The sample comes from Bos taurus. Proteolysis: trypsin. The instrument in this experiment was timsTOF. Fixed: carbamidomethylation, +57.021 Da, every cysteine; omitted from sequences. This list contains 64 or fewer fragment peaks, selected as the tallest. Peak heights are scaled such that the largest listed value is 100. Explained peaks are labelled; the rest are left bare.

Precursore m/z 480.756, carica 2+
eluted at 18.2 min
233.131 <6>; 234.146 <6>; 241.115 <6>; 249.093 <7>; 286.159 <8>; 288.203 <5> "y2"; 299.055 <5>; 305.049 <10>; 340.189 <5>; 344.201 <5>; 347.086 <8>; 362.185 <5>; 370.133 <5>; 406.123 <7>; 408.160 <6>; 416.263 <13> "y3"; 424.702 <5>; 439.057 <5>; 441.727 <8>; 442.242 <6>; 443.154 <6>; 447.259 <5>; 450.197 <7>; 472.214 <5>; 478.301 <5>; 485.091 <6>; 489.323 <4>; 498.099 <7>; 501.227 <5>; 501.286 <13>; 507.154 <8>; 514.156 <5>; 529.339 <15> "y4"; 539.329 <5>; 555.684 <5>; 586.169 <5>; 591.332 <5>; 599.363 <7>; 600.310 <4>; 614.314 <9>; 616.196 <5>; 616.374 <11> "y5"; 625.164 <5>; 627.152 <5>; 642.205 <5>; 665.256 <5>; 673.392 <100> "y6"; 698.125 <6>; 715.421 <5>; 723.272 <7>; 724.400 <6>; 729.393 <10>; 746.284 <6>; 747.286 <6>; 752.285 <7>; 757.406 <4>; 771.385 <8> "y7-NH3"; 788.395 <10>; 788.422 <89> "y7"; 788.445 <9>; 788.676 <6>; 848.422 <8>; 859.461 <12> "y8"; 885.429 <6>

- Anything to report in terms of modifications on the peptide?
  The answer is no.

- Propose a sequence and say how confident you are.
  TADGSLQIR - secure

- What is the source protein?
  Fragile X messenger ribonucleoprotein 1 (FMR1, A0A3Q1LTC7), residues 761 to 769.